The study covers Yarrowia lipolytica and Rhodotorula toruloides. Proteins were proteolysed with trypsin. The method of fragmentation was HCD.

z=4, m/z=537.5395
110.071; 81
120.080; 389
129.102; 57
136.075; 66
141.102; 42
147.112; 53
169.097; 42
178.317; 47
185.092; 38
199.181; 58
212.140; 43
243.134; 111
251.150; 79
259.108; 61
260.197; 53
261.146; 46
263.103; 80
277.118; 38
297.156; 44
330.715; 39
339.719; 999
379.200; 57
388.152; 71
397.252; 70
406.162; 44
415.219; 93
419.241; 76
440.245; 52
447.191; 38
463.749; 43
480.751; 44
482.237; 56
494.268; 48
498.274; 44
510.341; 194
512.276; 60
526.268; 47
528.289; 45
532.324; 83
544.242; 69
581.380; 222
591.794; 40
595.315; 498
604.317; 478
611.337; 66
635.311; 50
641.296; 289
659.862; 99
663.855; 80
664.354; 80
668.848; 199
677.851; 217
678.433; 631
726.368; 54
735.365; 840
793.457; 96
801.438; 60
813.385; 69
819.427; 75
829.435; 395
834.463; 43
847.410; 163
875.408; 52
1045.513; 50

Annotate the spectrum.
y1 147.112, y2 260.197, y3 397.252, y4 510.341, y5 581.380, y6 678.433, y6^2 339.719, y7 793.457, y11^2 611.337, y12^2 659.862, y12^3 440.245, b5 482.237, b6 595.315, b8 829.435, b8^2 415.219, b9^2 463.749, b10^2 512.276, b12^2 604.317, b13^2 677.851, b14^2 735.365, y1-H2O 129.102, b13-H2O^2 668.848, a8 801.438, internal PA-CO 141.102, internal PA 169.097, internal PS 185.092, internal LH 251.150, internal FD 263.103, internal PPPS 379.200, internal PALH 419.241, internal PSFD 447.191, internal PPPSF 526.268, internal PALHL 532.324, internal PPSFD 544.242, internal PPPSFD 641.296, imm(H) 110.071, imm(F) 120.080

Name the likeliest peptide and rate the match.
LSSHGLPHPPPSFDPALHLK - 99%

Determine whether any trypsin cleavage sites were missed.
It has none.

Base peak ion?
The peak at m/z 339.719 is the ion y6^2, which here means the last 6 residues (PALHLK), charge 2+.